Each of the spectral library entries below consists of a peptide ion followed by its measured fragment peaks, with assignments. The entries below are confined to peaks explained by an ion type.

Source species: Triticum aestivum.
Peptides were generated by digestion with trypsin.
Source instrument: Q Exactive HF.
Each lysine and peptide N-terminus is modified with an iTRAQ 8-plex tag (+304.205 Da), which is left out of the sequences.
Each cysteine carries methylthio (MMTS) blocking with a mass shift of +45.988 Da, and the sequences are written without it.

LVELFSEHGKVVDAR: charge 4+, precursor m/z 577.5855
102.0549 = 12.7 [immonium E]
110.0711 = 24.6 [immonium H]
158.0919 = 10.8 [y1-NH3]
175.1185 = 35.5 [y1]
229.1291 = 4.9 [y2-NH3]
246.1553 = 100.0 [y2]
390.2967 = 4.8 [a1]
395.9026 = 5.4 [y8^3+]
418.2913 = 45.6 [b1]
460.2503 = 4.7 [y4]
517.3599 = 27.0 [b2]
524.8215 = 15.0 [y7^2+]
559.3203 = 7.0 [y5]
593.3506 = 12.7 [y8^2+]
646.4020 = 57.4 [b3]
688.0610 = 11.2 [b13^3+]
701.3878 = 15.0 [y10^2+]
759.4863 = 22.5 [b4]
774.9219 = 10.9 [y11^2+]
831.4634 = 5.4 [y12^2+]
906.5534 = 5.8 [b5]
1122.6283 = 4.6 [b7]
Estimated confidence: near certain, 99%

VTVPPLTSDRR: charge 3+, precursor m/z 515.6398
112.0868 = 17.2 [immonium R-NH3]
158.0919 = 17.4 [y1-NH3]
166.1131 = 43.7 [y2^2+]
175.1184 = 100.0 [y1]
331.2191 = 24.7 [y2]
404.2771 = 43.9 [b1]
422.7340 = 17.7 [y7^2+]
471.2607 = 34.9 [y8^2+]
487.3158 = 36.3 [b2-H2O]
505.3243 = 35.9 [b2]
576.3964 = 21.8 [a3]
604.3924 = 49.4 [b3]
827.4391 = 15.1 [y7-NH3]
Estimated confidence: near certain, 99%

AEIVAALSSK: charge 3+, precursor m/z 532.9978
305.2092 = 17.3 [intact tag]
376.2466 = 19.2 [b1]
451.3155 = 65.9 [y1]
505.2891 = 57.0 [b2]
538.3476 = 30.5 [y2]
590.3780 = 8.7 [a3]
618.3729 = 100.0 [b3]
625.3787 = 52.7 [y3]
717.4416 = 48.5 [b4]
738.4637 = 12.0 [y4]
788.4781 = 42.6 [b5]
859.5158 = 38.6 [b6]
Estimated confidence: near certain, 99%

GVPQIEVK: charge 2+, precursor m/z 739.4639
101.0709 = 6.3 [immonium Q]
226.1181 = 22.6 [internal-PQ]
305.2115 = 11.4 [intact tag]
339.2016 = 11.2 [internal-PQI]
362.2315 = 84.7 [b1]
433.3048 = 60.4 [a2]
451.3153 = 33.7 [y1]
461.2991 = 100.0 [b2]
468.2430 = 13.0 [internal-PQIE]
550.3816 = 13.2 [y2]
567.3127 = 7.5 [internal-PQIEV]
679.4226 = 13.0 [y3]
686.4105 = 15.4 [b4]
792.5053 = 8.3 [y4]
799.4938 = 6.2 [b5]
928.5365 = 9.7 [b6]
1017.6196 = 75.0 [y6]
Estimated confidence: near certain, 99%

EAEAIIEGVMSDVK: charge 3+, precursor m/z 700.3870
102.0549 = 6.2 [immonium E]
104.0528 = 14.7 [immonium M]
187.0709 = 6.5 [internal-EG]
243.1334 = 12.0 [internal-IE]
300.1548 = 13.1 [internal-IEG]
305.2099 = 6.8 [intact tag]
434.2523 = 13.6 [b1]
451.3145 = 45.0 [y1]
505.2887 = 8.9 [b2]
550.3830 = 30.5 [y2]
634.3311 = 31.5 [b3]
665.4091 = 17.4 [y3]
705.3677 = 91.0 [b4]
752.4416 = 34.4 [y4]
790.4564 = 9.2 [a5]
818.4519 = 100.0 [b5]
883.4809 = 25.2 [y5]
931.5353 = 27.2 [b6]
1039.5698 = 7.5 [y7]
1060.5768 = 11.0 [b7]
1117.5966 = 38.8 [b8]
1216.6682 = 7.6 [b9]
Estimated confidence: near certain, 99%